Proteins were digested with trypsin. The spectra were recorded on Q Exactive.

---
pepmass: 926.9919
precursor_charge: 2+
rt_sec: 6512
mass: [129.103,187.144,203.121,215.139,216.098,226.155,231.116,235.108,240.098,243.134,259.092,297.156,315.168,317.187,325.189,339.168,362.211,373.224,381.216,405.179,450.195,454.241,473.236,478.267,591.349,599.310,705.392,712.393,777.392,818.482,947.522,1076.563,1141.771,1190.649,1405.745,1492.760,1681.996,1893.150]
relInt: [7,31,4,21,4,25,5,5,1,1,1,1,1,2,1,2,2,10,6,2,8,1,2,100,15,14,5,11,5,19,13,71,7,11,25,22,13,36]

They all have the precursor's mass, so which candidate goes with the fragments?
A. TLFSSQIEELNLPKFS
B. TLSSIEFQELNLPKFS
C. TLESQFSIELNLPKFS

A: TLFSSQIEELNLPKFS. b and y ions matched: 9 for A, 7 for B and 7 for C.

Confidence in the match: 99%
Matched peaks: a2 at 187.144; b2 at 215.139; SQ internal at 216.098; PK internal at 226.155; y2-H2O at 235.108; IE internal at 243.134; EE internal at 259.092; NLP internal at 325.189; b3 at 362.211; PKF internal at 373.224; y3 at 381.216; y4 at 478.267; y5 at 591.349; y6 at 705.392; y7 at 818.482; y8 at 947.522; y9 at 1076.563